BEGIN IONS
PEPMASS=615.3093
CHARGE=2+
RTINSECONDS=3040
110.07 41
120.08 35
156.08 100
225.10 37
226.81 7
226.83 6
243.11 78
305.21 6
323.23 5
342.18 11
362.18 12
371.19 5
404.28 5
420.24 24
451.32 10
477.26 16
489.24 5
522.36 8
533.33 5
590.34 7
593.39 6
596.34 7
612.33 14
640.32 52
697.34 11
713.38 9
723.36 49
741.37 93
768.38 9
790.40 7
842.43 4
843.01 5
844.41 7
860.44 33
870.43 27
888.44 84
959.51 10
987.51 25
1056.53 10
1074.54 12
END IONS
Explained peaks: {"y1 +H": 156.08, "y2 +S": 243.11, "y3 +V": 342.18, "y4 +F": 489.24, "b1 +[TMTpro]-D": 420.24, "b2 +G": 477.26, "b3 +Y": 640.32, "b4 +T": 741.37, "b5 +F": 888.44, "b6 +V": 987.51, "b7 +S": 1074.54, "y2-H2O": 225.10, "b4-H2O": 723.36, "b5-H2O": 870.43, "b7-H2O": 1056.53, "a3": 612.33, "a4": 713.38, "a5": 860.44, "a6": 959.51, "imm H": 110.07, "imm F": 120.08, "intact tag": 305.21}
Leading candidate: [TMTpro]-DGYTFVSH
Reliability: very strong, 99%
Monoisotopic mass: 1228.6049 Da | Precursor mass error: -0.7 ppm | Share of listed intensity explained: 86% | Backbone bonds with an ion: 7 of 7 | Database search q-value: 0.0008 | Neutral mass: 1228.604 Da | Termini: one end was not made by the enzyme

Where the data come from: The enzyme used for digestion was trypsin. The data come from Orbitrap Fusion Lumos.